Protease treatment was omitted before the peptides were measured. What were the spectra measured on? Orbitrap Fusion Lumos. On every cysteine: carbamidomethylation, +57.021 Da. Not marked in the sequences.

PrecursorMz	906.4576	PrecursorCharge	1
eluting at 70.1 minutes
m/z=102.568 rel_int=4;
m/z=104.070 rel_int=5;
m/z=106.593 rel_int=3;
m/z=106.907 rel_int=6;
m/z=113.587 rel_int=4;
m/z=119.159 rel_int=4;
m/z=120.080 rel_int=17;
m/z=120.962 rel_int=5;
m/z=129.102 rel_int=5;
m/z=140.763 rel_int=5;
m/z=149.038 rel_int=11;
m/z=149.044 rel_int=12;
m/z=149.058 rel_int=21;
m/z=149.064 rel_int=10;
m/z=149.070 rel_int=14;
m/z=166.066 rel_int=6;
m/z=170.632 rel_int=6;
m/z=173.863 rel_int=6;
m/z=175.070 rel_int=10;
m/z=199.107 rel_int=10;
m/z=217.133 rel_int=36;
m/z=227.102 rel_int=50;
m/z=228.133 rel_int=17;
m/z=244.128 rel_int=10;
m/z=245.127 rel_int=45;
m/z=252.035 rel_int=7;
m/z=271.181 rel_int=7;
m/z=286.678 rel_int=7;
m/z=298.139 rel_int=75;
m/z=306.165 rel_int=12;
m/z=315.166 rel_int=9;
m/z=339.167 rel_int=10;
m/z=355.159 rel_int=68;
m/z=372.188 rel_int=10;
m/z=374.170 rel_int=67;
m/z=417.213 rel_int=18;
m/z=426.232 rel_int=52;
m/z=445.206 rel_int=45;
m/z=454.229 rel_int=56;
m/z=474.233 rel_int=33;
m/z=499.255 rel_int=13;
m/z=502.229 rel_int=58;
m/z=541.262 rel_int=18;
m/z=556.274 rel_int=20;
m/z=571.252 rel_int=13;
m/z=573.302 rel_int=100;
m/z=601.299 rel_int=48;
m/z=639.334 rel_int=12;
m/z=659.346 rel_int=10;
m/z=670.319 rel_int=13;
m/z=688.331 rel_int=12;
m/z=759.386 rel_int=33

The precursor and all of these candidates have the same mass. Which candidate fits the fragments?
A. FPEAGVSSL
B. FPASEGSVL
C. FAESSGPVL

Answer: A
Matches among the b and y ions: 8 for A, 2 for B and 1 for C.

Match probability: 99%
Interpreted peaks: 573.302 (a6), 298.139 (int(PEA)), 355.159 (int(PEAG)), 374.170 (b3), 502.229 (b5), 454.229 (int(PEAGV)), 601.299 (b6), 445.206 (b4), 245.127 (b2), 217.133 (a2), 474.233 (a5), 759.386 (y8), 541.262 (int(PEAGVS)), 417.213 (a4), 120.080 (imm. F), 228.133 (int(AGV)), 670.319 (b7-18), 306.165 (y3), 688.331 (b7), 244.128 (int(GVS)), 315.166 (int(AGVS))